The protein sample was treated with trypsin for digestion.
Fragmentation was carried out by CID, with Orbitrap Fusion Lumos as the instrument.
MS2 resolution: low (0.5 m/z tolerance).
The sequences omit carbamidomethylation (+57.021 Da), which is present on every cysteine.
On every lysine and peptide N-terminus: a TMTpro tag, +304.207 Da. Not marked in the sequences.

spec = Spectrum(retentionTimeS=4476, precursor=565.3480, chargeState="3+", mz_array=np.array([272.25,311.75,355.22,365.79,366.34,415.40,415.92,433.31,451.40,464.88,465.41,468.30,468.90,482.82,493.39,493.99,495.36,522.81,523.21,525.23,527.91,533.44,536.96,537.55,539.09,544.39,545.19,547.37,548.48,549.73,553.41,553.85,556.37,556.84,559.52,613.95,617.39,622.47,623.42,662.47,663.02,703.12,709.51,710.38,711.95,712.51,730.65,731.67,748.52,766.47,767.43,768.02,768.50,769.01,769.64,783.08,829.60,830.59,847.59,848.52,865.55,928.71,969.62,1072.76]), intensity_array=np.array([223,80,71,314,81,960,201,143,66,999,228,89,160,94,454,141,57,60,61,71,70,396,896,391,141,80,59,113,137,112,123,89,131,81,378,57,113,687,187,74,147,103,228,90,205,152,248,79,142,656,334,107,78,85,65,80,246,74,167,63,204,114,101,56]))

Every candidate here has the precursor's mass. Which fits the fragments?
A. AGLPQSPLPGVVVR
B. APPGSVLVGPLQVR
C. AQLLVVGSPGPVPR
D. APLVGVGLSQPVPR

(C)

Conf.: 99%
Assignments: 272.25 [y2] | 311.75 [y6(2+)] | 355.22 [y7(2+)] | 365.79 [b4(2+)] | 415.40 [b5(2+)] | 433.31 [y9(2+)] | 451.40 [y4-NH3] | 464.88 [b6(2+)] | 468.30 [y4] | 482.82 [y10(2+)] | 493.39 [b7(2+)] | 525.23 [y5] | 527.91 [b8-H2O(2+)] | 536.96 [b8(2+)] | 559.52 [p-H2O(3+)] | 613.95 [b10(2+)] | 617.39 [b3] | 622.47 [y6] | 623.42 [y6+i] | 662.47 [b11(2+)] | 703.12 [b12-H2O(2+)] | 709.51 [y7] | 710.38 [y7+i] | 711.95 [b12(2+)] | 730.65 [b4] | 731.67 [b4+i] | 748.52 [y8-H2O] | 766.47 [y8] | 767.43 [y8+i] | 829.60 [b5] | 830.59 [b5+i] | 847.59 [y9-H2O] | 865.55 [y9] | 928.71 [b6] | 1072.76 [b8]